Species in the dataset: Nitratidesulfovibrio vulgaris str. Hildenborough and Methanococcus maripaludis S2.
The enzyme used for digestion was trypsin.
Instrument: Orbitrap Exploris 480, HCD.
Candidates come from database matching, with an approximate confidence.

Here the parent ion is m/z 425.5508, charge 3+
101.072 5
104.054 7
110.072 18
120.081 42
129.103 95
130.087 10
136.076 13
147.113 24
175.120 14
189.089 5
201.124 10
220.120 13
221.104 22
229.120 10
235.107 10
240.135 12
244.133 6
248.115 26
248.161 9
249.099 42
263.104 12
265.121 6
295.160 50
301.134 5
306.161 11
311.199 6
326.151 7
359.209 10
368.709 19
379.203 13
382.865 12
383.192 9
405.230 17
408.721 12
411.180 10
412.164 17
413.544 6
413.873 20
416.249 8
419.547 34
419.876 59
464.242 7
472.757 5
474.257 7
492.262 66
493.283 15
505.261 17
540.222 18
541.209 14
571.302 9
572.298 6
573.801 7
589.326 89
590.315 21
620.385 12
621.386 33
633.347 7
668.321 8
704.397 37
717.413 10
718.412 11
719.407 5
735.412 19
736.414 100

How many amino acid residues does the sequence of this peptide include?
Number of residues: 10.

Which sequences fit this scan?
1) QHYEKPSVMR | firm

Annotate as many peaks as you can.
* 175.120 = y1
* 306.161 = y2
* 405.230 = y3
* 492.262 = y4
* 295.160 = y5 2+
* 717.413 = y6
* 359.209 = y6 2+
* 505.261 = y8 2+
* 382.865 = y9 3+
* 571.302 = y5-H2O
* 248.115 = b2-H2O
* 249.099 = b2-NH3
* 411.180 = b3-H2O
* 412.164 = b3-NH3
* 540.222 = b4-H2O
* 541.209 = b4-NH3
* 668.321 = b5-H2O
* 383.192 = b6-H2O 2+
* 101.072 = a1
* 419.547 = parent-H2O 3+
* 419.876 = parent-NH3 3+
* 104.054 = immonium M
* 110.072 = immonium H
* 136.076 = immonium Y